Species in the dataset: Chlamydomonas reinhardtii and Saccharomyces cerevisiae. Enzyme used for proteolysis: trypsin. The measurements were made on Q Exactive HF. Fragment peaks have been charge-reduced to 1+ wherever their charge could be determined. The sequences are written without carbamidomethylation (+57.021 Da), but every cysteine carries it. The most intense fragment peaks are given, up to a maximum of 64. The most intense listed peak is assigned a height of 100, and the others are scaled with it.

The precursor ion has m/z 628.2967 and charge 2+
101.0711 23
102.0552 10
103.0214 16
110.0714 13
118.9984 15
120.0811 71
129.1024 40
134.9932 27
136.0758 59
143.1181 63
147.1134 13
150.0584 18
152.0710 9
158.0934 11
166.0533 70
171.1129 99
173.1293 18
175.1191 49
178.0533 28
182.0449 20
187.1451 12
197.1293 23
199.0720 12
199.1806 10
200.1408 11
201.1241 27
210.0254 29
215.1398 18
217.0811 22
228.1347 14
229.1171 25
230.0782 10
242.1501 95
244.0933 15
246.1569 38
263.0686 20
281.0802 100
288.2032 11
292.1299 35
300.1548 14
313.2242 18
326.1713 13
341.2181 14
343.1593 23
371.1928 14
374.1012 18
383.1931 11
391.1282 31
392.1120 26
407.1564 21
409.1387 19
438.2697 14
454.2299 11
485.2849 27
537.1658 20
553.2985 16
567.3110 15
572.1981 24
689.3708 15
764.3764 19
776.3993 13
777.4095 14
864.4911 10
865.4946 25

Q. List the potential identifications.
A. VAAVETLYQDM[+15.9949], probability 99%

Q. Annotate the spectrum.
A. 101.0711 = immonium Q, 102.0552 = immonium E, 136.0758 = immonium Y, 143.1181 = a2, 166.0533 = y1, 171.1129 = b2, 217.0811 = y2-CH4SO, 242.1501 = b3, 263.0686 = y2-H2O, 281.0802 = y2, 300.1548 = int(AVE), 313.2242 = a4, 341.2181 = b4, 371.1928 = int(AAVE), 391.1282 = y3-H2O, 392.1120 = y3-NH3, 407.1564 = int(YQD), 409.1387 = y3, 553.2985 = b6-H2O, 572.1981 = y4